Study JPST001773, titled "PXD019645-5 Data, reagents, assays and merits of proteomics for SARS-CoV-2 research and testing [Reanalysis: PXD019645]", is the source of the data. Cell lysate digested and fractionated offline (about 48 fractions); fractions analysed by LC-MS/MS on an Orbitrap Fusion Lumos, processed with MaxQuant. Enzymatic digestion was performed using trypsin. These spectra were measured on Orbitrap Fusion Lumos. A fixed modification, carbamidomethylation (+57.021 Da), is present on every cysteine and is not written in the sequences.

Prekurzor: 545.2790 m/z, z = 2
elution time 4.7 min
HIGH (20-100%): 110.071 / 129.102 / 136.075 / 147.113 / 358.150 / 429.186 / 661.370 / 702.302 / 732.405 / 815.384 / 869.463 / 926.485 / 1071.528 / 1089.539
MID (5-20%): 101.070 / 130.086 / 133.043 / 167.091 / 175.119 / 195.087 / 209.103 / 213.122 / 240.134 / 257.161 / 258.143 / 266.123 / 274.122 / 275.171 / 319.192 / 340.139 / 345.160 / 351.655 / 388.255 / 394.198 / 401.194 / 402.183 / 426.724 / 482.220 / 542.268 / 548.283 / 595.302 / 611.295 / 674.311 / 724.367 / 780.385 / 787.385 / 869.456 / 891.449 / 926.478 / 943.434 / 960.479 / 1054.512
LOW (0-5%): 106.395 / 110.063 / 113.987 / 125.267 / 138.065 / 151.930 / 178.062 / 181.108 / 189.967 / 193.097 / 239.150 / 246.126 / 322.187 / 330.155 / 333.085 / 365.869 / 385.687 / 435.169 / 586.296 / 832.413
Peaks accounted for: immonium Q (101.070); immonium H (110.071); y1-18 (129.102); y1-17 (130.086); immonium C(cam) (133.043); immonium Y (136.075); y1 (147.113); internal GH-28 (167.091); internal HA-28 (181.108); a2 (193.097); internal GH (195.087); internal HA (209.103); internal LC-28 (246.126); y2-18 (257.161); y2-17 (258.143); internal GHA (266.123); internal LC (274.122); y2 (275.171); internal HAL (322.187); a3 (330.155); b3-18 (340.139); internal ALC (345.160); b6(2+) (351.655); b3 (358.150); y3 (388.255); a4 (401.194); y7-17(2+) (426.724); b4 (429.186); internal HALC (482.220); b5 (542.268); y4 (548.283); y5 (661.370); b6 (702.302); y6 (732.405); a7 (787.385); b7 (815.384); y7 (869.463); y8 (926.485); b8 (943.434)
Match: YGHALCLQK, near certain
Elemental formula: C48H76N14O13S; Cleavages seen: 8 of 8; Measured neutral mass: 1088.543 Da